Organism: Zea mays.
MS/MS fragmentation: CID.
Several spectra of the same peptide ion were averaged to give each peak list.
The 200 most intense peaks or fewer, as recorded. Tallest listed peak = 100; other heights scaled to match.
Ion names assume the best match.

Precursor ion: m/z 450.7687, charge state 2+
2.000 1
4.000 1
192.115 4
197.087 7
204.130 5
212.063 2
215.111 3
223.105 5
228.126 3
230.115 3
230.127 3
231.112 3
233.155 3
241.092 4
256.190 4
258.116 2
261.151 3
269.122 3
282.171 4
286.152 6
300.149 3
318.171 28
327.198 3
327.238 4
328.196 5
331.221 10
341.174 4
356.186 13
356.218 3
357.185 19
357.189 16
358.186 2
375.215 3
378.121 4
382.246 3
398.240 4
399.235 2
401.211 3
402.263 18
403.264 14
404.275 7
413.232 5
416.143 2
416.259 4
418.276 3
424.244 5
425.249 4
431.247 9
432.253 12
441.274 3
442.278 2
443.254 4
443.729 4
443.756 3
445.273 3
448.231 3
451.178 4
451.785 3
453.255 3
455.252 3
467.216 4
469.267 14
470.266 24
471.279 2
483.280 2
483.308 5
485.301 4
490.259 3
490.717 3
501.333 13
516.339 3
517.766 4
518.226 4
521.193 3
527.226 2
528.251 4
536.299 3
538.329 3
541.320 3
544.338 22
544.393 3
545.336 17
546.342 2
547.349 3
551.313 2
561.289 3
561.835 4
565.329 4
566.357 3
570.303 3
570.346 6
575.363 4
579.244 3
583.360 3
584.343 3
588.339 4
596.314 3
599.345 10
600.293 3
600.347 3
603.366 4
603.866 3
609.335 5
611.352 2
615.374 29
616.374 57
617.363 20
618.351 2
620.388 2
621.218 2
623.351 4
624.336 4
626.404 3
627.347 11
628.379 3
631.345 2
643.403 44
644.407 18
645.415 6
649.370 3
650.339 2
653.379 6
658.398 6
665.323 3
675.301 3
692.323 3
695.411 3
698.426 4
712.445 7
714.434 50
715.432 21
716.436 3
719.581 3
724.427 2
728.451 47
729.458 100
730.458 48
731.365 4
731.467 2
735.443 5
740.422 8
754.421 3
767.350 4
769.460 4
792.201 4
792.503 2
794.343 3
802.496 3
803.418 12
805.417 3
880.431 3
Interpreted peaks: [(204.130, "y2"), (261.151, "y3"), (318.171, "y4"), (431.247, "y5"), (544.338, "y6"), (643.403, "y7"), (714.434, "y8"), (258.116, "b2"), (357.189, "b3"), (470.266, "b4"), (583.360, "b5"), (754.421, "b8"), (565.329, "b5-H2O"), (230.127, "a2"), (442.278, "a4"), (228.126, "int IGG"), (358.186, "b3 iso1"), (644.407, "y7 iso1"), (645.415, "y7 iso2"), (715.432, "y8 iso1"), (716.436, "y8 iso2")]
Proposed sequence: WAVLIGGGK
Reliability: 99%
Mods: none
Intensity explained: 24%
Bond coverage: 8 of 8
Stretches of unproven order: none